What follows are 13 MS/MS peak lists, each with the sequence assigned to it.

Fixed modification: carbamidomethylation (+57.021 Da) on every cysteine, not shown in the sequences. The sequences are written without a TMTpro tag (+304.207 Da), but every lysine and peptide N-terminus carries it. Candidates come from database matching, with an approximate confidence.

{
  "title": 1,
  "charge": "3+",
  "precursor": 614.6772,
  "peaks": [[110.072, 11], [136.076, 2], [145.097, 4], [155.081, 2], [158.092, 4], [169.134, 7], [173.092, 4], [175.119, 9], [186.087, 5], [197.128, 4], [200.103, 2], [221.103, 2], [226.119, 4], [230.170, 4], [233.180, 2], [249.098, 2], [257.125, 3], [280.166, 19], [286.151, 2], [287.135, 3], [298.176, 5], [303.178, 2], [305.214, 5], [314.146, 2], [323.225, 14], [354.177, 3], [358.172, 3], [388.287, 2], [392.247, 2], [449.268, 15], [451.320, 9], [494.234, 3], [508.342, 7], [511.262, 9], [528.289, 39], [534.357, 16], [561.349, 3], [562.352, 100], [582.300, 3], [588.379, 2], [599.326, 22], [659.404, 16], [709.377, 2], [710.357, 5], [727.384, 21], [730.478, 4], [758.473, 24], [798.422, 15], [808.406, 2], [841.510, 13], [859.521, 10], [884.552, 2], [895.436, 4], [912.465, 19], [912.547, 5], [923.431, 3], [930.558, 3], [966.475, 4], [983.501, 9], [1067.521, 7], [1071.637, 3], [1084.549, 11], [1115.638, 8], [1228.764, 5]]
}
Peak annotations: 175.119 y1 +R, 303.178 y2 +Q, 528.289 y4 +PQ, 599.326 y5 +A, 727.384 y6 +Q, 798.422 y7 +A, 912.465 y8 +N, 983.501 y9 +A, 1084.549 y10 +T, 392.247 b1 +S, 449.268 b2 +G, 562.352 b3 +L, 659.404 b4 +P, 758.473 b5 +V, 859.521 b6 +T, 930.558 b7 +A, 1115.638 b9 +NA, 158.092 y1-17, 286.151 y2-17, 511.262 y4-17, 582.300 y5-17, 710.357 y6-17, 895.436 y8-17, 966.475 y9-17, 1067.521 y10-17, 841.510 b6-18, 912.547 b7-18, 534.357 a3, 730.478 a5, 145.097 int. TA-28, 155.081 int. TA-18, 169.134 int. PV-28, 173.092 int. TA, 186.087 int. AN, 197.128 int. PV, 200.103 int. AQ, 226.119 int. PQ, 257.125 int. QQ, 280.166 int. PVT-18, 287.135 int. TAN, 298.176 int. PVT, 314.146 int. NAQ, 354.177 int. PQQ, 358.172 int. TANA, 305.214 tag ion
Best hit: SGLPVTANAQAPQQR
Confidence: 99%
Formula: C72[13C]7H133N23[15N]2O25; Species: Python bivittatus; Order not shown by the fragments: P12-Q13

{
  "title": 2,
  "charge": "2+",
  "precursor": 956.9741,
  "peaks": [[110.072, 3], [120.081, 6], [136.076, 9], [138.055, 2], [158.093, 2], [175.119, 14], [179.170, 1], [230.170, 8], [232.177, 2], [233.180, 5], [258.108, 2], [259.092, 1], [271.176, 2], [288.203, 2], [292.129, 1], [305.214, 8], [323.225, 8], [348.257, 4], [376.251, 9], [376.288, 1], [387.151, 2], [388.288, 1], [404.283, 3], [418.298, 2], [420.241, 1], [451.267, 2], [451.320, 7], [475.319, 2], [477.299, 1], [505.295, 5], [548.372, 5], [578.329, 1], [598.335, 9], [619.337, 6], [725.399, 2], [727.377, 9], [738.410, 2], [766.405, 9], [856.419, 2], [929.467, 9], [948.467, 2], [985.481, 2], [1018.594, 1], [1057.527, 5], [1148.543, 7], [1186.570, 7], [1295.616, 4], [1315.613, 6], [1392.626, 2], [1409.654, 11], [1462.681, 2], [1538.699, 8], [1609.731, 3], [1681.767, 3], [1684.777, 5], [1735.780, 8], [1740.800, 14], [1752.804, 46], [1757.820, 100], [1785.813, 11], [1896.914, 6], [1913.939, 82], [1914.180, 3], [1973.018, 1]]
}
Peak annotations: 175.119 y1 +R, 288.203 y2 +I, 451.267 y3 +Y, 598.335 y4 +F, 727.377 y5 +E, 856.419 y6 +E, 376.251 b1 +A, 505.295 b2 +E, 619.337 b3 +N, 766.405 b4 +F, 929.467 b5 +Y, 1057.527 b6 +Q, 1186.570 b7 +E, 1315.613 b8 +E, 1462.681 b9 +F, 158.093 y1-17, 271.176 y2-17, 348.257 a1, 477.299 a2, 738.410 a4, 948.467 parent-17^2+, 387.151 int. QEE, 120.081 immonium F, 136.076 immonium Y, 305.214 tag ion
Best hit: AENFYQEEFYIR
Confidence: 99%
Formula: C83[13C]7H126N18[15N]2O26; Species: Python bivittatus; Order not shown by the fragments: none

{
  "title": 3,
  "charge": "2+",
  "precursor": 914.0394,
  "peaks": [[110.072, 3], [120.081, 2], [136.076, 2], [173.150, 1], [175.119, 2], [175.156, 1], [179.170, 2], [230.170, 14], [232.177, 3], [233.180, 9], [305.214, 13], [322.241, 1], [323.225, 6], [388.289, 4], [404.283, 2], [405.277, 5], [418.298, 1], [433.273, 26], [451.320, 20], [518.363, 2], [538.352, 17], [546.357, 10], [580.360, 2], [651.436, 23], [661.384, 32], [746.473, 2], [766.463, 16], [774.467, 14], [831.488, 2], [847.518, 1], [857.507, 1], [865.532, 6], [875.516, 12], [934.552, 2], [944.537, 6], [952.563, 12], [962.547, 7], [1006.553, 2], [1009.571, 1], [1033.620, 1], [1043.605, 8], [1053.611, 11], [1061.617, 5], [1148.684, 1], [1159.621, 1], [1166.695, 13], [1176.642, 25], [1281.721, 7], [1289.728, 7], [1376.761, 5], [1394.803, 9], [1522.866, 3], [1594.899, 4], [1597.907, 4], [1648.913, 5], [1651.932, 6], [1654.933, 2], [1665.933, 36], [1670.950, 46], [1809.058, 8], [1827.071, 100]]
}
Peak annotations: 451.320 y1 +K, 538.352 y2 +S, 651.436 y3 +L, 766.463 y4 +D, 865.532 y5 +V, 952.563 y6 +S, 1053.611 y7 +T, 1166.695 y8 +L, 1281.721 y9 +D, 1394.803 y10 +L, 433.273 b1 +Q, 546.357 b2 +L, 661.384 b3 +D, 774.467 b4 +L, 875.516 b5 +T, 962.547 b6 +S, 1061.617 b7 +V, 1176.642 b8 +D, 1289.728 b9 +L, 1376.761 b10 +S, 847.518 y5-18, 934.552 y6-18, 1148.684 y8-18, 857.507 b5-18, 944.537 b6-18, 1043.605 b7-18, 1159.621 b8-17, 405.277 a1, 518.363 a2, 746.473 a4, 1033.620 a7, 1827.071 parent, 305.214 tag ion
Best hit: QLDLTSVDLSK
Confidence: 99%
Formula: C68[13C]14H141N15[15N]4O26; Species: Python bivittatus; Order not shown by the fragments: none

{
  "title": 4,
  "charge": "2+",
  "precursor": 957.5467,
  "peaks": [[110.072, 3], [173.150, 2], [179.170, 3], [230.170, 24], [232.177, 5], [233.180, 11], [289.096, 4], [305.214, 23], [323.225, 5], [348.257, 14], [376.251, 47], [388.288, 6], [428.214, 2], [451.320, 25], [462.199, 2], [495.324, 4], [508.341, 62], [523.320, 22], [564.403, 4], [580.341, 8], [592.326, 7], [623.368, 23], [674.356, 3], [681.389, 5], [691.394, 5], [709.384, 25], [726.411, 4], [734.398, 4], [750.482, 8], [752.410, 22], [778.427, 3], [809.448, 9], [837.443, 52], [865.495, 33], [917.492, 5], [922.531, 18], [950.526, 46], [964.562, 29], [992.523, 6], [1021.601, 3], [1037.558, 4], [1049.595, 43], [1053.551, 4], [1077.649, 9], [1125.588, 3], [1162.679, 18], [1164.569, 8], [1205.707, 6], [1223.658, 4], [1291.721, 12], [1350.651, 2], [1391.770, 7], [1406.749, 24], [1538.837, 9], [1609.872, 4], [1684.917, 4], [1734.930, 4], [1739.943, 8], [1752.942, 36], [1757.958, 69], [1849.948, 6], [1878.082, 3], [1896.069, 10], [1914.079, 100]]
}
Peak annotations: 451.320 y1 +K, 508.341 y2 +G, 623.368 y3 +D, 752.410 y4 +E, 865.495 y5 +L, 964.562 y6 +V, 1077.649 y7 +I, 1205.707 y8 +Q, 1391.770 y10 +GE, 1538.837 y11 +F, 376.251 b1 +A, 523.320 b2 +F, 580.341 b3 +G, 709.384 b4 +E, 837.443 b5 +Q, 950.526 b6 +I, 1049.595 b7 +V, 1162.679 b8 +L, 1291.721 b9 +E, 1406.749 b10 +D, 734.398 y4-18, 348.257 a1, 495.324 a2, 681.389 a4, 809.448 a5, 922.531 a6, 1021.601 a7, 1914.079 parent, 428.214 int. GEQI, 462.199 int. FGEQ, 305.214 tag ion
Best hit: AFGEQIVLEDGK
Confidence: 99%
Formula: C74[13C]14H142N16[15N]4O26; Species: Python bivittatus; Order not shown by the fragments: none

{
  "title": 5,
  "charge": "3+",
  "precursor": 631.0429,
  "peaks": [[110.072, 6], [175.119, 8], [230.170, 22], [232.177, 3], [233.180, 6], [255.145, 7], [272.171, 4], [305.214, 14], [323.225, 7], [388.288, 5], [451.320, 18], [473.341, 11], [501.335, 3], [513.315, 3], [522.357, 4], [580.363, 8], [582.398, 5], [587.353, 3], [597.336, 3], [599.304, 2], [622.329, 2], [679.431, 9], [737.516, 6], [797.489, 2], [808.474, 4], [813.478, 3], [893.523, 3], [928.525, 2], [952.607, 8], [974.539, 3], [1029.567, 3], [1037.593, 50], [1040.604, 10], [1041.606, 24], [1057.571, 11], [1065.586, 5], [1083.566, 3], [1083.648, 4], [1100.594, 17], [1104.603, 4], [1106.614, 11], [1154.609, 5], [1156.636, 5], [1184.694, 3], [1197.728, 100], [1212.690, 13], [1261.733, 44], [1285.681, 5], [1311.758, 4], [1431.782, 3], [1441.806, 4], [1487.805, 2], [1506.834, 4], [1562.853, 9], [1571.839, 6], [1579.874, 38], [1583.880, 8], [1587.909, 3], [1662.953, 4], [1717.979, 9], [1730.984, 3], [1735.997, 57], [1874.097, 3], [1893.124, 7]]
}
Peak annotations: 451.320 y1 +K, 580.363 y2 +E, 679.431 y3 +V, 808.474 y4 +E, 1154.609 y7 +TNM, 737.516 b1 +K, 952.607 b3 +TN, 1083.648 b4 +M, 1212.690 b5 +E, 1311.758 b6 +V, 1184.694 a5, 305.214 tag ion
Best hit: KTNMEVEK
Confidence: 90%
Formula: C64[13C]21H146N14[15N]6O24S; Species: Python bivittatus; Order not shown by the fragments: T2-N3

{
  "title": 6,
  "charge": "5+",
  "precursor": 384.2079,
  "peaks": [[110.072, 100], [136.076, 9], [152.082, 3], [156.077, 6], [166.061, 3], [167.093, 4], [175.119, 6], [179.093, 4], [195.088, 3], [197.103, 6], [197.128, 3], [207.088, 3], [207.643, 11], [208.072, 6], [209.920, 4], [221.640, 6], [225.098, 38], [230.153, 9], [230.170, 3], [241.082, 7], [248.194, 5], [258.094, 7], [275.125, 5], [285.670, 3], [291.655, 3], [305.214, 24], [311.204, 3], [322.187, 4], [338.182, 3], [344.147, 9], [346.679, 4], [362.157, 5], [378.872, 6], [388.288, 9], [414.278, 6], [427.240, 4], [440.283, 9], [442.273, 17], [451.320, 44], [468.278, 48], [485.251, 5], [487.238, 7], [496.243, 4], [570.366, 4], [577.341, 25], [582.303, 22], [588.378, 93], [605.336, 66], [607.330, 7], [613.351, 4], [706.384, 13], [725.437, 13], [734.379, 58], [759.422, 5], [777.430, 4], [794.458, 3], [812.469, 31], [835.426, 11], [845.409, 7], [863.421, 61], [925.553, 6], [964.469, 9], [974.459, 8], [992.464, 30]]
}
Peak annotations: 451.320 y1 +K, 588.378 y2 +H, 725.437 y3 +H, 812.469 y4 +S, 925.553 y5 +I, 468.278 b1 +Y, 605.336 b2 +H, 734.379 b3 +E, 863.421 b4 +E, 992.464 b5 +E, 570.366 y2-18, 794.458 y4-18, 845.409 b4-18, 974.459 b5-18, 440.283 a1, 577.341 a2, 706.384 a3, 835.426 a4, 964.469 a5, 197.103 int. SH-28, 207.088 int. SH-18, 225.098 int. SH, 275.125 int. HH, 338.182 int. ISH, 344.147 int. SHH-18, 362.157 int. SHH, 110.072 immonium H, 136.076 immonium Y, 305.214 tag ion
Best hit: YHEEEISHHK
Confidence: 99%
Formula: C73[13C]14H131N19[15N]4O25; Species: Python bivittatus; Order not shown by the fragments: none

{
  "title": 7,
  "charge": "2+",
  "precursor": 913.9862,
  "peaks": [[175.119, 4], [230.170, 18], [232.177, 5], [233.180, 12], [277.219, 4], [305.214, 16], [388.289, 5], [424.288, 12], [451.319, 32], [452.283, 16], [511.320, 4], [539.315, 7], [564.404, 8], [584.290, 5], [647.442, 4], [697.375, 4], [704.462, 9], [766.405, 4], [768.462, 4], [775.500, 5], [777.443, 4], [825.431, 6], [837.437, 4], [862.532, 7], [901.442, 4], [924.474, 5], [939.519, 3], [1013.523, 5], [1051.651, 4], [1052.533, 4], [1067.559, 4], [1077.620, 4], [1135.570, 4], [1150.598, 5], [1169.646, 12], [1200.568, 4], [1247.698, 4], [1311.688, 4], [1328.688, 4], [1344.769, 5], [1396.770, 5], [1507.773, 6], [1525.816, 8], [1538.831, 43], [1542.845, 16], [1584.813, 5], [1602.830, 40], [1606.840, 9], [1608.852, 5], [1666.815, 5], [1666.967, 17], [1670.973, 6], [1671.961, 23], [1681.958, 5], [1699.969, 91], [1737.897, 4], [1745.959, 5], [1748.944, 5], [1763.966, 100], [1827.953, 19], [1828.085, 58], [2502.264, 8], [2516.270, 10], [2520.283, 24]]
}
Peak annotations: 451.319 y1 +K, 564.404 y2 +I, 768.462 y4 +GM(ox), 452.283 b1 +F, 539.315 b2 +S, 901.442 b6, 647.442 y3-64, 704.462 y4-64, 775.500 y5-64, 862.532 y6-64, 1077.620 y9-64, 1311.688 y11-64, 766.405 b5-64, 924.474 b7-64, 1052.533 b9-64, 424.288 a1, 511.320 a2, 305.214 tag ion
Best hit: FSM(ox)GSASAGM(ox)IK
Confidence: 90%
Formula: C66[13C]14H133N15[15N]4O24S2; Species: Python bivittatus; Order not shown by the fragments: M3-A6, S7-A8, G9-M10

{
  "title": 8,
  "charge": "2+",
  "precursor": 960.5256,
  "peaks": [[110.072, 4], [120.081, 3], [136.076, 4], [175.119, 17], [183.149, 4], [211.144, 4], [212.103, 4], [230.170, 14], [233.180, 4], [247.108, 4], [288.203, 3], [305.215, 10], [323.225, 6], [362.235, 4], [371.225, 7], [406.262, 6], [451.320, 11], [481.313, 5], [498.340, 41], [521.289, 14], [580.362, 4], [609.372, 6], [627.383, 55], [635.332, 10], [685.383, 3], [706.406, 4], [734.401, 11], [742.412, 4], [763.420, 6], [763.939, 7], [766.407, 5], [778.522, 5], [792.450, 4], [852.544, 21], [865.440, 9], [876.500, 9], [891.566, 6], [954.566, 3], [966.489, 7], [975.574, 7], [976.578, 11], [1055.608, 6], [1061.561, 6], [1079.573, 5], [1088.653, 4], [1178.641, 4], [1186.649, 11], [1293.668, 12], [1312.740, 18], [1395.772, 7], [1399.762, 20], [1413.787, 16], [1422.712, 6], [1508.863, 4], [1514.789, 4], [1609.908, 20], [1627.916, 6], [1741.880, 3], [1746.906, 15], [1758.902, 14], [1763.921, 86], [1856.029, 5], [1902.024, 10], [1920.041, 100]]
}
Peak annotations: 175.119 y1 +R, 288.203 y2 +I, 498.340 y4 +PL, 627.383 y5 +E, 742.412 y6 +D, 954.566 y8 +LV, 1055.608 y9 +T, 1186.649 y10 +M, 1399.762 y12 +NV, 1514.789 y13 +D, 406.262 b1 +T, 521.289 b2 +D, 635.332 b3 +N, 734.401 b4 +V, 865.440 b5 +M, 966.489 b6 +T, 1079.573 b7 +L, 1178.641 b8 +V, 1293.668 b9 +D, 1422.712 b10 +E, 481.313 y4-17, 609.372 y5-18, 1061.561 b7-18, 706.406 a4, 1920.041 parent, 305.215 tag ion
Best hit: TDNVMTLVDEPLIR
Confidence: 99%
Formula: C77[13C]7H143N19[15N]2O27S; Species: Python bivittatus; Order not shown by the fragments: P11-L12

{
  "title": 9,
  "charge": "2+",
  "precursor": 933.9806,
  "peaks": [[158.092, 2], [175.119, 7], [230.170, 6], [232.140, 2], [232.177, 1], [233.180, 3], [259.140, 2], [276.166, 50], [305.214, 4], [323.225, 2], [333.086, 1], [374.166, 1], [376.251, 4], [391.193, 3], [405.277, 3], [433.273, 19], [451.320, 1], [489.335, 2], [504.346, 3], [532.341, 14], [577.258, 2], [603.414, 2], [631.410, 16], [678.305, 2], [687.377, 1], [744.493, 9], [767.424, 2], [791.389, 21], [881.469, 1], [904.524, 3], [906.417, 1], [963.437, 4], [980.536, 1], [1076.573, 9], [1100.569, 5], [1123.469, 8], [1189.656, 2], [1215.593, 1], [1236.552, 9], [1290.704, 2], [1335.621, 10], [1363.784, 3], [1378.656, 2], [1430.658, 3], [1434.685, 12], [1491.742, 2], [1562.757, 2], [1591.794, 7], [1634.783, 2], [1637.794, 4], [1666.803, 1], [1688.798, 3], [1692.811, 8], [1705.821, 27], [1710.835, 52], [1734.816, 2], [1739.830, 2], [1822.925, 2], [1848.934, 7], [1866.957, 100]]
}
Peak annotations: 175.119 y1 +R, 276.166 y2 +T, 391.193 y3 +D, 577.258 y5 +GE, 678.305 y6 +T, 791.389 y7 +L, 906.417 y8 +D, 963.437 y9 +G, 1123.469 y10 +C, 1236.552 y11 +I, 1335.621 y12 +V, 1434.685 y13 +V, 433.273 b1 +Q, 532.341 b2 +V, 631.410 b3 +V, 744.493 b4 +I, 904.524 b5 +C, 1076.573 b7 +GD, 1189.656 b8 +L, 1290.704 b9 +T, 1591.794 b12 +GED, 158.092 y1-17, 259.140 y2-17, 374.166 y3-17, 405.277 a1, 504.346 a2, 603.414 a3, 1866.957 parent, 333.086 int. CGD, 305.214 tag ion
Best hit: QVVICGDLTGEDTR
Confidence: 99%
Formula: C71[13C]7H132N20[15N]2O28S; Species: Python bivittatus; Order not shown by the fragments: G10-E11

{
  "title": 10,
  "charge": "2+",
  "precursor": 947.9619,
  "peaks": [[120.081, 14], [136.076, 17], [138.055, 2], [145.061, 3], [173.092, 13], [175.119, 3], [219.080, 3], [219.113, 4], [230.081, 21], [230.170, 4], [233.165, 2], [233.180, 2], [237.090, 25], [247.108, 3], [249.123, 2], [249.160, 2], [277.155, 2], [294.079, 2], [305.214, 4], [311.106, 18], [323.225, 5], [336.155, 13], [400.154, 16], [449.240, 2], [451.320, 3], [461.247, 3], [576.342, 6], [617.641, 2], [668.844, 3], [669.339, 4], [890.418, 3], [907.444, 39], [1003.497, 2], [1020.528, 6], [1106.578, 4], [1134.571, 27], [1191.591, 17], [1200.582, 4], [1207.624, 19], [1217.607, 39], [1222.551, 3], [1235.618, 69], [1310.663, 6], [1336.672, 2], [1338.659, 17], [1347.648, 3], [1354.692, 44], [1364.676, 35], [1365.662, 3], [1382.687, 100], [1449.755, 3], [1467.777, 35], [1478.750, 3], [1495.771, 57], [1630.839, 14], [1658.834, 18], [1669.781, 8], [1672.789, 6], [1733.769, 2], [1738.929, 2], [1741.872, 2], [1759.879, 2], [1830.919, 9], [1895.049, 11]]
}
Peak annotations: 237.090 y2 +M(ox)A, 400.154 y3 +Y, 576.342 b2 +RD, 907.444 b5 +ESD, 1020.528 b6 +I, 1134.571 b7 +N, 1235.618 b8 +T, 1382.687 b9 +F, 1495.771 b10 +I, 1658.834 b11 +Y, 173.092 y2-64, 219.080 y2-18, 336.155 y3-64, 449.240 y4-64, 890.418 b5-17, 1003.497 b6-17, 1217.607 b8-18, 1364.676 b9-18, 1365.662 b9-17, 1478.750 b10-17, 1741.872 b12-64, 1106.578 a7, 1207.624 a8, 1354.692 a9, 1467.777 a10, 1630.839 a11, 249.123 int. TF, 249.160 int. IY-28, 277.155 int. IY, 311.106 int. YM(ox), 120.081 immonium F, 136.076 immonium Y, 305.214 tag ion
Best hit: RDESDINTFIYM(ox)A
Confidence: 99%
Formula: C76[13C]7H128N18[15N]2O28S; Species: Python bivittatus; Order not shown by the fragments: R1-D2, E3-D5, M12-A13

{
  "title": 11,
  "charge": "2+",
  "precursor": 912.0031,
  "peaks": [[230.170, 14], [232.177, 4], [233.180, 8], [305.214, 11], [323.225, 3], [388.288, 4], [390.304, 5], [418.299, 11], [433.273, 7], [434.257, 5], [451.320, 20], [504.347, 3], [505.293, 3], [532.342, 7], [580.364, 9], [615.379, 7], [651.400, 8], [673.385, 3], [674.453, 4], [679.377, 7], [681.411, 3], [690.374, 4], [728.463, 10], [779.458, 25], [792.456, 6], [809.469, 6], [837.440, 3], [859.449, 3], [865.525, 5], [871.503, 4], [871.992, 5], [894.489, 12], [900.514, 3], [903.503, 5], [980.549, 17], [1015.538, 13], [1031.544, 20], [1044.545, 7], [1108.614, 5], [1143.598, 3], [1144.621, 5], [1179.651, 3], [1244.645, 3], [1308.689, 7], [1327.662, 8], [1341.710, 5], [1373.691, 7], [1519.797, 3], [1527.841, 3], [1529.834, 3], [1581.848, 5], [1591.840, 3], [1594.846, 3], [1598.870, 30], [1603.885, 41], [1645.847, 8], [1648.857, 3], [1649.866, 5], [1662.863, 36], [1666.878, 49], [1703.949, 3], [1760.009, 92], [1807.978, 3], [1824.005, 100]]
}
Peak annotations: 451.320 y1 +K, 580.364 y2 +E, 651.400 y3 +A, 779.458 y5 +GA, 894.489 y6 +D, 1031.544 y7 +H, 1144.621 y8 +I, 418.299 b1 +L, 532.342 b2 +N, 679.377 b3 +M(ox), 792.456 b4 +I, 1044.545 b6 +HD, 1341.710 y10-64, 615.379 b3-64, 728.463 b4-64, 865.525 b5-64, 980.549 b6-64, 1108.614 b8-64, 1179.651 b9-64, 1308.689 b10-64, 390.304 a1, 504.347 a2, 305.214 tag ion
Best hit: LNM(ox)IHDGAAEK
Confidence: 99%
Formula: C66[13C]14H133N17[15N]4O24S; Species: Python bivittatus; Order not shown by the fragments: G7-A8

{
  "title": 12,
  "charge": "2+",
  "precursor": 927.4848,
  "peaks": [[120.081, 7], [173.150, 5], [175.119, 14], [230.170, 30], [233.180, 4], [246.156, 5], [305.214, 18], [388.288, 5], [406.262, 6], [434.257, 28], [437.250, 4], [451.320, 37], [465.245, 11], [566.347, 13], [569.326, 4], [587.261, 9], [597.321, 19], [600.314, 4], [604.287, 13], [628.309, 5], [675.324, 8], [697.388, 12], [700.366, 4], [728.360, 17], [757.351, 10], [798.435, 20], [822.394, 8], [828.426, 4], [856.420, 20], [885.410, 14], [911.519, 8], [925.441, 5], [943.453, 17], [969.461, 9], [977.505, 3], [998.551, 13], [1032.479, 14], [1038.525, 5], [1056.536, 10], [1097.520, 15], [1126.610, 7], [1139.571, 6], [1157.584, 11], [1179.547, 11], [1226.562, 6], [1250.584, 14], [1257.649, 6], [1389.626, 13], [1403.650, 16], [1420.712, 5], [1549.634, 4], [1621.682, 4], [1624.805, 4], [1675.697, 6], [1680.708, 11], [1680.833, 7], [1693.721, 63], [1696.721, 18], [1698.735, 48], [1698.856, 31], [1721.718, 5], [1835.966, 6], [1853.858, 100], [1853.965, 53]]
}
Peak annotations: 451.320 y1 +K, 566.347 y2 +D, 697.388 y3 +M, 798.435 y4 +T, 911.519 y5 +L, 998.551 y6 +S, 1126.610 y7 +Q, 1257.649 y8 +M, 1420.712 y9 +Y, 434.257 b1 +E, 597.321 b2 +Y, 728.360 b3 +M, 856.420 b4 +Q, 943.453 b5 +S, 1056.536 b6 +L, 1157.584 b7 +T, 1403.650 b9 +MD, 925.441 b5-18, 1038.525 b6-18, 1139.571 b7-18, 406.262 a1, 569.326 a2, 700.366 a3, 828.426 a4, 1853.965 parent, 305.214 tag ion
Best hit: EYMQSLTMDK
Confidence: 99%
Formula: C68[13C]14H134N14[15N]4O25S2; Species: Python bivittatus; Order not shown by the fragments: none

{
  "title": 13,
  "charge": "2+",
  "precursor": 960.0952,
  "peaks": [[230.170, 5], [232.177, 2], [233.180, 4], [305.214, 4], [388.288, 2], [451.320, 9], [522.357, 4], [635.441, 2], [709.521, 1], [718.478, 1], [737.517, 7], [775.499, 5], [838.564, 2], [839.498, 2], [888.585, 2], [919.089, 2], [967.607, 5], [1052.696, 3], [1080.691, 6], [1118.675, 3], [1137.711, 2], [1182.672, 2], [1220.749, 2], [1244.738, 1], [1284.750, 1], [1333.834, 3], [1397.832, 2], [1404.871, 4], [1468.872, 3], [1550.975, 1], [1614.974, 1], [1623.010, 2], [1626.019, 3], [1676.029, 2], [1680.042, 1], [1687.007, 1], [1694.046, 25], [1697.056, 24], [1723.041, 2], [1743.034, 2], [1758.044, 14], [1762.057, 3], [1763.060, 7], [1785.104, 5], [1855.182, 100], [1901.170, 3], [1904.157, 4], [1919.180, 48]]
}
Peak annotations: 451.320 y1 +K, 522.357 y2 +A, 635.441 y3 +L, 839.498 y5 +GM(ox), 1182.672 y8 +TEI, 737.517 b1 +K, 838.564 b2 +T, 967.607 b3 +E, 1080.691 b4 +I, 1137.711 b5 +G, 1284.750 b6 +M(ox), 1397.832 b7 +L, 1468.872 b8 +A, 718.478 y4-64, 775.499 y5-64, 888.585 y6-64, 1118.675 y8-64, 1220.749 b6-64, 1333.834 b7-64, 1404.871 b8-64, 709.521 a1, 1052.696 a4, 1919.180 parent, 305.214 tag ion
Best hit: KTEIGM(ox)LAK
Confidence: 90%
Formula: C67[13C]21H154N14[15N]6O23S; Species: Python bivittatus; Order not shown by the fragments: none

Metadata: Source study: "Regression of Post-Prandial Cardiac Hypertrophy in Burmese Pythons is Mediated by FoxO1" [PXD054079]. Organism of origin: Python bivittatus. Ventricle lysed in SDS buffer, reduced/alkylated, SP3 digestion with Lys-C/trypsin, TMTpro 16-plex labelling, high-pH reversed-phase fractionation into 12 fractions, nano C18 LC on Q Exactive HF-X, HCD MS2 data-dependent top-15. Proteins were cut into peptides with trypsin. Instrument | Q Exactive HF-X. Processing: isotope clusters collapsed and converted to charge 1; other peaks left as measured.